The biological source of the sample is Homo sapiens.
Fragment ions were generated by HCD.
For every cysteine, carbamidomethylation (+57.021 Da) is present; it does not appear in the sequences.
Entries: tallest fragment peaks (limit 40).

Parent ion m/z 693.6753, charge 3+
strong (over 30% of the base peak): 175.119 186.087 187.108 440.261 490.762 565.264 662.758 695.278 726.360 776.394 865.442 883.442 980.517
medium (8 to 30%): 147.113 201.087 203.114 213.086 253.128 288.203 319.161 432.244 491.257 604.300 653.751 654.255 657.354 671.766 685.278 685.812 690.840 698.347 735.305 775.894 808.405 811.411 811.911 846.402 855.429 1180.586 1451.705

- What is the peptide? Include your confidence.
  {"AGGQGSAVAAEAEPGKEEPPAR": 0.99}

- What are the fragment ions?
  m/z 175.119: y1
m/z 186.087: b3
m/z 201.087: AE internal
m/z 440.261: y4
m/z 490.762: y9++
m/z 690.840: y13++
m/z 698.347: y6
m/z 726.360: y14++
m/z 775.894: y15++
m/z 776.394: y15++ isotope
m/z 811.411: y16++
m/z 811.911: y16++ isotope
m/z 883.442: y18++
m/z 980.517: y9
m/z 1180.586: y11
m/z 1451.705: y14

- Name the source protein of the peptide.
  Egl nine homolog 1 (EGLN1, Q9GZT9), residues 131 to 152.

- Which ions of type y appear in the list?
  y1, y4, y6, y9, y11, y13, y14, y15, y16 and y18.